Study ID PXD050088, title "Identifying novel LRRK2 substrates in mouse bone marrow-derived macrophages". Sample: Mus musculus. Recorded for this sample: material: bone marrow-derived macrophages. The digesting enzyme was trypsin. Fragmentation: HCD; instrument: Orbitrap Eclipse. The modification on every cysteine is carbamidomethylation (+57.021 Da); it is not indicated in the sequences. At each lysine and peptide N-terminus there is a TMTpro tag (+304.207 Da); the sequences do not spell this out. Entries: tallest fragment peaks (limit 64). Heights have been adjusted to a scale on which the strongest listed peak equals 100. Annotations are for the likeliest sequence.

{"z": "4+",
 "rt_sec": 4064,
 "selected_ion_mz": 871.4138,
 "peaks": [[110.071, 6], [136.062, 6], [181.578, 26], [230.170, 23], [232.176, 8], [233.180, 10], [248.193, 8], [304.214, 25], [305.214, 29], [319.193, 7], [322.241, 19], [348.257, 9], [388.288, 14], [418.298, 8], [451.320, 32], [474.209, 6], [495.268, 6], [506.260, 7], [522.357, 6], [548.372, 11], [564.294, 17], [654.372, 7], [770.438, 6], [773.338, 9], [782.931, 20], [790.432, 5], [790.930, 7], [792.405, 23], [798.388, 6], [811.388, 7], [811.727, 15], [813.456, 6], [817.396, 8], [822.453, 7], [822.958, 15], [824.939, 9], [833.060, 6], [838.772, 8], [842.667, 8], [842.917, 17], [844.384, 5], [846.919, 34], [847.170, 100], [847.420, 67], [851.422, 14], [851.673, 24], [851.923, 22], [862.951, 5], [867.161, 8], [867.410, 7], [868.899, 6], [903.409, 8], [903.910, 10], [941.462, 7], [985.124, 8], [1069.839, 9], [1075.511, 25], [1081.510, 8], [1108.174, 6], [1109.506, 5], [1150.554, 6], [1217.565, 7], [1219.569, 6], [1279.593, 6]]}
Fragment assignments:
y1 +K 451.32
y2^2 +R 304.21
y12^2 790.43
b3 +GSD 564.29
b5 +LD 792.41
b8 +TQE 1150.55
b9 +E 1279.59
b12^2 +GER 811.39
b13^2 +D 868.90
y13-H3PO4^2 824.94
b14-H3PO4^2 903.41
parent-H3PO4^4 846.92
parent-NH3^4 867.16
tag ion 305.21
y12^2 M+1 790.93
parent-H3PO4^4 M+1 847.17
parent-H3PO4^4 M+2 847.42
parent-NH3^4 M+1 867.41
b14-H3PO4^2 M+1 903.91
Assignment: GSDLDTQEEGERDS[Phospho]LCGLGNGSVDRK (confidence 0.85); or another sequence or form (confidence 0.15)
Modified residues: phosphorylation on S14; Theoretical neutral mass: 3481.6278 Da; Error: -0.5 ppm; Cleavages seen: 9 of 25; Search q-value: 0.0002; Source protein: RNA polymerase II subunit A C-terminal domain phosphatase (Ctdp1, Q7TSG2); Observed mass: 3481.626 Da; Order not fixed by the main ion series: G1-D3, L4-D5, T6-E8, G10-R12, L15-D24